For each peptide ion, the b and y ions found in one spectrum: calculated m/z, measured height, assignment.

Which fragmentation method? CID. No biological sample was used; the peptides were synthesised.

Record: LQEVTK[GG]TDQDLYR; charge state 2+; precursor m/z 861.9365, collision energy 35
1548.754 [10] "b12"
1481.723 [23] "y11"
1385.691 [11] "b11"
1352.680 [28] "y10"
1272.607 [12] "b10"
1253.612 [80] "y9"
1157.580 [10] "b9"
1152.564 [44] "y8"
1029.521 [19] "b8"
914.494 [14] "b7"
910.427 [100] "y7"
813.446 [36] "b6"
809.379 [45] "y6"
805.394 [48] "y12^2"
741.365 [52] "y11^2"
694.352 [47] "y5"
676.844 [9] "y10^2"
636.807 [1] "b10^2"
627.310 [11] "y9^2"
576.786 [4] "y8^2"
571.309 [7] "b5"
566.293 [23] "y4"
470.261 [13] "b4"
451.266 [28] "y3"
407.227 [1] "b6^2"
371.193 [22] "b3"
338.182 [15] "y2"
242.150 [2] "b2"

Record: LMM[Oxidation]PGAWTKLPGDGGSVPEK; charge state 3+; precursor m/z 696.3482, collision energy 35
1145.585 [8] "b10"
1055.537 [2] "y11"
1032.500 [2] "b9"
987.477 [2] "y19^2"
970.966 [2] "b19^2"
942.453 [24] "y10"
921.956 [32] "y18^2"
904.406 [2] "b8"
857.918 [2] "b17^2"
848.439 [100] "y17^2"
845.400 [4] "y9"
808.384 [2] "b16^2"
803.358 [3] "b7"
799.912 [3] "y16^2"
788.378 [3] "y8"
771.402 [2] "y15^2"
736.357 [7] "b14^2"
735.883 [10] "y14^2"
673.352 [6] "y7"
650.333 [3] "b12^2"
642.843 [6] "y13^2"
621.822 [3] "b11^2"
617.279 [4] "b6"
616.330 [3] "y6"
592.320 [2] "y12^2"
573.296 [13] "b10^2"
559.309 [9] "y5"
528.272 [4] "y11^2"
516.754 [1] "b9^2"
472.277 [24] "y4"
392.167 [8] "b3"
373.208 [4] "y3"
245.132 [2] "b2"

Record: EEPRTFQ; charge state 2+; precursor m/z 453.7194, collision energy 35
777.389 [4] "y6"
760.362 [11] "b6"
648.346 [60] "y5"
613.294 [19] "b5"
551.294 [9] "y4"
395.193 [26] "y3"
389.198 [15] "y6^2"
380.685 [45] "b6^2"
356.145 [11] "b3"
324.677 [100] "y5^2"
307.151 [11] "b5^2"
294.145 [28] "y2"
276.150 [6] "y4^2"
259.092 [28] "b2"
256.627 [2] "b4^2"
147.076 [72] "y1"

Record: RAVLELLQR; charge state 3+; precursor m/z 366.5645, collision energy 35
682.425 [37] "b6"
658.388 [4] "y5"
569.341 [93] "b5"
529.346 [44] "y4"
471.293 [3] "y8^2"
462.287 [11] "b8^2"
440.298 [32] "b4"
435.774 [1] "y7^2"
416.262 [100] "y3"
398.258 [60] "b7^2"
386.240 [2] "y6^2"
341.716 [80] "b6^2"
329.698 [11] "y5^2"
327.214 [19] "b3"
303.178 [77] "y2"
285.174 [44] "b5^2"
265.176 [75] "y4^2"
228.146 [1] "b2"
220.653 [5] "b4^2"
208.634 [30] "y3^2"
175.119 [9] "y1"

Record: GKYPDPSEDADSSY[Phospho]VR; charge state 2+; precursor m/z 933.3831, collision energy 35
1691.647 [5] "b15"
1680.642 [2] "y14"
1592.579 [1] "b14"
1517.579 [32] "y13"
1420.526 [4] "y12"
1349.549 [1] "b13"
1305.500 [100] "y11"
1262.517 [2] "b12"
1208.447 [5] "y10"
1175.485 [18] "b11"
1121.415 [2] "y9"
1060.458 [2] "b10"
992.372 [10] "y8"
989.421 [12] "b9"
904.872 [1] "y15^2"
877.345 [21] "y7"
874.394 [14] "b8"
846.327 [1] "b15^2"
840.825 [56] "y14^2"
806.308 [8] "y6"
796.793 [1] "b14^2"
759.293 [26] "y13^2"
745.352 [2] "b7"
710.767 [3] "y12^2"
691.281 [31] "y5"
653.253 [13] "y11^2"
604.727 [1] "y10^2"
604.249 [3] "y4"
561.267 [39] "b5"
517.217 [2] "y3"
446.240 [1] "b4"
349.187 [12] "b3"
274.187 [1] "y2"

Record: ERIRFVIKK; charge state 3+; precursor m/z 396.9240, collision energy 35
521.830 [100] "b8^2"
457.782 [9] "b7^2"
278.172 [2] "b4^2"
147.113 [3] "y1"

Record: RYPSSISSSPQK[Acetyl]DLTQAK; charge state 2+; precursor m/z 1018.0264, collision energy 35
1888.940 [4] "b17"
1878.944 [2] "y17"
1817.903 [9] "b16"
1715.881 [11] "y16"
1689.844 [17] "b15"
1588.797 [24] "b14"
1531.796 [4] "y14"
1475.713 [100] "b13"
1444.764 [2] "y13"
1360.686 [35] "b12"
1331.680 [26] "y12"
1244.648 [12] "y11"
1190.580 [26] "b11"
1157.616 [17] "y10"
1070.584 [56] "y9"
1062.521 [2] "b10"
973.531 [6] "y8"
965.469 [93] "b9"
944.974 [32] "b17^2"
939.976 [4] "y17^2"
909.455 [14] "b16^2"
878.437 [31] "b8"
858.444 [4] "y16^2"
845.473 [25] "y7"
809.918 [3] "y15^2"
794.902 [7] "b14^2"
791.405 [19] "b7"
766.402 [4] "y14^2"
738.360 [4] "b13^2"
704.373 [33] "b6"
680.846 [7] "b12^2"
675.367 [23] "y6"
622.828 [1] "y11^2"
591.289 [12] "b5"
560.340 [49] "y5"
504.257 [6] "b4"
483.238 [2] "b9^2"
447.256 [14] "y4"
346.208 [8] "y3"
320.172 [7] "b2"

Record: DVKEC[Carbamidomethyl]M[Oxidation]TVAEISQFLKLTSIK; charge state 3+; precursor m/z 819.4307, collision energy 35
1477.862 [6] "y13"
1406.825 [6] "y12"
1379.618 [6] "b12"
1292.586 [6] "b11"
1277.783 [8] "y11"
1179.502 [17] "b10"
1171.129 [3] "y20^2"
1164.699 [36] "y10"
1155.590 [22] "b20^2"
1121.595 [36] "y19^2"
1099.048 [17] "b19^2"
1077.667 [22] "y9"
1057.547 [100] "y18^2"
1055.532 [14] "b18^2"
1050.459 [8] "b9"
1005.008 [11] "b17^2"
993.026 [50] "y17^2"
979.422 [11] "b8"
949.608 [28] "y8"
948.466 [17] "b16^2"
913.011 [17] "y16^2"
884.418 [14] "b15^2"
880.354 [11] "b7"
839.493 [11] "y15^2"
827.876 [8] "b14^2"
802.540 [78] "y7"
788.969 [36] "y14^2"
779.306 [17] "b6"
754.342 [22] "b13^2"
739.435 [22] "y13^2"
703.916 [11] "y12^2"
690.313 [33] "b12^2"
689.456 [44] "y6"
639.395 [25] "y11^2"
632.271 [6] "b5"
590.255 [6] "b10^2"
582.853 [14] "y10^2"
561.361 [11] "y5"
539.337 [6] "y9^2"
525.733 [8] "b9^2"
490.215 [6] "b8^2"
475.308 [8] "y8^2"
472.240 [11] "b4"
448.277 [11] "y4"
440.681 [8] "b7^2"
390.157 [3] "b6^2"
347.229 [6] "y3"
345.231 [3] "y6^2"
260.197 [8] "y2"